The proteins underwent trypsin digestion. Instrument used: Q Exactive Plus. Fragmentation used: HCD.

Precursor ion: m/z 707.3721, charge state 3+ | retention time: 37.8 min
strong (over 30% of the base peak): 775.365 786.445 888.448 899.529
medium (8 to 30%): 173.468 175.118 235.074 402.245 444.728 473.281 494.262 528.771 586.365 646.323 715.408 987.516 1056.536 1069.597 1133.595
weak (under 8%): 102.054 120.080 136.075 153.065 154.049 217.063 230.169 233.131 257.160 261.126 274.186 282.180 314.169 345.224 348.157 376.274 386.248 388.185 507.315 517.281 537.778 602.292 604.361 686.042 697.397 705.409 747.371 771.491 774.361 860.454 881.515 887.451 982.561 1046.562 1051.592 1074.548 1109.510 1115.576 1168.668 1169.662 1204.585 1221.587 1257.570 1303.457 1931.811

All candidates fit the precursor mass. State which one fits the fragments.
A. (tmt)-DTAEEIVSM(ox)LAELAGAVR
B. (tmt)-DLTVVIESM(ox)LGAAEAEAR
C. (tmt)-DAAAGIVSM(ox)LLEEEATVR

Select A ((tmt)-DTAEEIVSM(ox)LAELAGAVR).

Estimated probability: 0.99
Peak labels: {"immonium E": 102.054, "y1+": 175.118, "int. SM(ox)-H2O": 217.063, "intact tag": 230.169, "int. M(ox)L-CO": 233.131, "int. SM(ox)": 235.074, "y2-NH3+": 257.160, "int. M(ox)L": 261.126, "y2+": 274.186, "int. LAE": 314.169, "y3+": 345.224, "int. SM(ox)L": 348.157, "y4+": 402.245, "y5+": 473.281, "b3+": 517.281, "y6+": 586.365, "b4+": 646.323, "precursor-CH4SO+++": 686.042, "y7-H2O+": 697.397, "y7+": 715.408, "a5+": 747.371, "b5+": 775.365, "y8+": 786.445, "a6+": 860.454, "y9-H2O+": 881.515, "b6+": 888.448, "y9+": 899.529, "y10-CH4SO+": 982.561, "b7+": 987.516, "y10+": 1046.562, "b8-H2O+": 1056.536, "y11-CH4SO+": 1069.597, "b8+": 1074.548, "y11-H2O+": 1115.576, "y11+": 1133.595, "y12-CH4SO+": 1168.668, "y12-CH4SO+ isotope": 1169.662, "b9+": 1221.587}